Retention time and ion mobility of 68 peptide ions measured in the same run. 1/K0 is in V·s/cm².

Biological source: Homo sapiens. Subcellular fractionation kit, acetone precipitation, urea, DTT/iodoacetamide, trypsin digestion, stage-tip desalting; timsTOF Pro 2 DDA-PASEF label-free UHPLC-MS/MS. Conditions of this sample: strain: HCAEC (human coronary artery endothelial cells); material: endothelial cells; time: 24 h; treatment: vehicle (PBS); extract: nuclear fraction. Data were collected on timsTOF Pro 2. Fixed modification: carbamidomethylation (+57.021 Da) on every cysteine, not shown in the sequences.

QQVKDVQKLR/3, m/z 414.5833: 8.0 min, 1/K0 0.761
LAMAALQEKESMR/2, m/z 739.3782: 19.3 min, 1/K0 1.072
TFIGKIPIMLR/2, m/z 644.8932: 38.8 min, 1/K0 0.969
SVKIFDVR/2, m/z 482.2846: 19.3 min, 1/K0 0.847
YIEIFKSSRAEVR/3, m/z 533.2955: 19.3 min, 1/K0 0.825
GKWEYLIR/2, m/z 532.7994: 22.4 min, 1/K0 0.883
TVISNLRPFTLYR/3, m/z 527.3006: 36.3 min, 1/K0 0.790
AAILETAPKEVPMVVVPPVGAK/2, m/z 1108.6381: 42.3 min, 1/K0 1.270
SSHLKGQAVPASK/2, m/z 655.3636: 7.3 min, 1/K0 0.947
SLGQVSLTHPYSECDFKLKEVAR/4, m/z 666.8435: 29.1 min, 1/K0 0.889
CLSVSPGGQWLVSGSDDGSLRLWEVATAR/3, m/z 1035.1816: 48.6 min, 1/K0 1.059
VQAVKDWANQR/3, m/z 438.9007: 11.9 min, 1/K0 0.771
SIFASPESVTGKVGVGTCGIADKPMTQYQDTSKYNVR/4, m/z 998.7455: 34.0 min, 1/K0 1.134
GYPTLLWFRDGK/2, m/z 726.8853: 38.9 min, 1/K0 1.026
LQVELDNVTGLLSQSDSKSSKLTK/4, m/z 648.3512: 38.1 min, 1/K0 0.895
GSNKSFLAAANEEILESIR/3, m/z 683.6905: 42.9 min, 1/K0 0.877
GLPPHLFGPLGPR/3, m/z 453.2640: 34.7 min, 1/K0 0.788
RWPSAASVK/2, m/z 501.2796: 11.2 min, 1/K0 0.847
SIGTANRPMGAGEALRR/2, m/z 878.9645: 12.2 min, 1/K0 1.112
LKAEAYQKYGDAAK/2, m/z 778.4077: 9.6 min, 1/K0 1.063
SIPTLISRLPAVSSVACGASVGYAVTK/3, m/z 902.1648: 45.9 min, 1/K0 1.119
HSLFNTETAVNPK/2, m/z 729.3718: 18.1 min, 1/K0 1.030
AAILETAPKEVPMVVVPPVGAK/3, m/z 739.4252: 42.3 min, 1/K0 1.007
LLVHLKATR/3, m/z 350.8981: 11.9 min, 1/K0 0.735
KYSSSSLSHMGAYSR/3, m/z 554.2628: 11.0 min, 1/K0 0.873
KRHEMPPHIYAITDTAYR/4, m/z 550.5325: 17.2 min, 1/K0 0.833
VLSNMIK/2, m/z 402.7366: 16.2 min, 1/K0 0.750
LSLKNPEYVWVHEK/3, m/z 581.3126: 26.0 min, 1/K0 0.863
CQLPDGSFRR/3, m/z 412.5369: 13.1 min, 1/K0 0.775
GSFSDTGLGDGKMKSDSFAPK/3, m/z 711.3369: 21.3 min, 1/K0 0.953
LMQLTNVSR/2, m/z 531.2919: 20.0 min, 1/K0 0.867
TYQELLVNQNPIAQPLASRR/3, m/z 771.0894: 35.2 min, 1/K0 0.919
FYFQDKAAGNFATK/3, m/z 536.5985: 24.0 min, 1/K0 0.736
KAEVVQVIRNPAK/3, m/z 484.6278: 12.2 min, 1/K0 0.833
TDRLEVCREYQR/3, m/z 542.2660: 10.6 min, 1/K0 0.822
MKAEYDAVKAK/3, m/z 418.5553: 8.4 min, 1/K0 0.736
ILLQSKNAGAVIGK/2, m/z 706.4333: 19.5 min, 1/K0 1.039
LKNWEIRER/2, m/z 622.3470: 10.6 min, 1/K0 0.934
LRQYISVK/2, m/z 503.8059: 12.2 min, 1/K0 0.890
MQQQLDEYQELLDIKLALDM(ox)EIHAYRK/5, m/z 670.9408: 47.9 min, 1/K0 0.883
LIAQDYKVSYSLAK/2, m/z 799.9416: 25.4 min, 1/K0 1.109
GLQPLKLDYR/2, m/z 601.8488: 24.7 min, 1/K0 0.941
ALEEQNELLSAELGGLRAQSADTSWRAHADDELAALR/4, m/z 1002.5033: 43.8 min, 1/K0 1.135
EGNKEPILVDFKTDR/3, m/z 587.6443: 22.3 min, 1/K0 0.888
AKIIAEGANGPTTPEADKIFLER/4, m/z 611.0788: 29.8 min, 1/K0 0.903
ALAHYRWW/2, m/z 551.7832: 26.0 min, 1/K0 0.886
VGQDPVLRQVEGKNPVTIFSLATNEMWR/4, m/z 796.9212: 48.9 min, 1/K0 0.882
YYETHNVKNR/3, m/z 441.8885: 7.2 min, 1/K0 0.784
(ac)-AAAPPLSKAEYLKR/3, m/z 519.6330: 22.3 min, 1/K0 0.804
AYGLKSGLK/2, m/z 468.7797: 10.8 min, 1/K0 0.845
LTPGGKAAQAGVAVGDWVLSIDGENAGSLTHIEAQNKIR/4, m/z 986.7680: 44.9 min, 1/K0 1.150
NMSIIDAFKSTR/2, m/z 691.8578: 31.5 min, 1/K0 1.028
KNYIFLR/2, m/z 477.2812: 18.4 min, 1/K0 0.844
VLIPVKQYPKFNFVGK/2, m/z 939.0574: 34.3 min, 1/K0 1.158
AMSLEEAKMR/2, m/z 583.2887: 13.7 min, 1/K0 0.944
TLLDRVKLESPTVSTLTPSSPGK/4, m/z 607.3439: 35.6 min, 1/K0 0.914
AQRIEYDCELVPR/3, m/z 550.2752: 22.0 min, 1/K0 0.829
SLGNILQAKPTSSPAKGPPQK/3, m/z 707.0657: 18.4 min, 1/K0 0.936
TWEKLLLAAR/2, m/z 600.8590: 31.7 min, 1/K0 0.936
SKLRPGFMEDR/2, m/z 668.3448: 11.4 min, 1/K0 0.961
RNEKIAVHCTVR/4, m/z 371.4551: 7.7 min, 1/K0 0.746
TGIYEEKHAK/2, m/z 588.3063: 7.2 min, 1/K0 0.920
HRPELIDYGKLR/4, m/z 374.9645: 15.6 min, 1/K0 0.738
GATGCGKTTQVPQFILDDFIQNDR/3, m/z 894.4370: 45.3 min, 1/K0 0.968
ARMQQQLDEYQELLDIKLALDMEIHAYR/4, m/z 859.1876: 49.3 min, 1/K0 1.037
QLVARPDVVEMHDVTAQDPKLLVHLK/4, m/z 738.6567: 34.5 min, 1/K0 0.982
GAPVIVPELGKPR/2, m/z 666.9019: 25.5 min, 1/K0 1.029
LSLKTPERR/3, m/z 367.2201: 9.0 min, 1/K0 0.717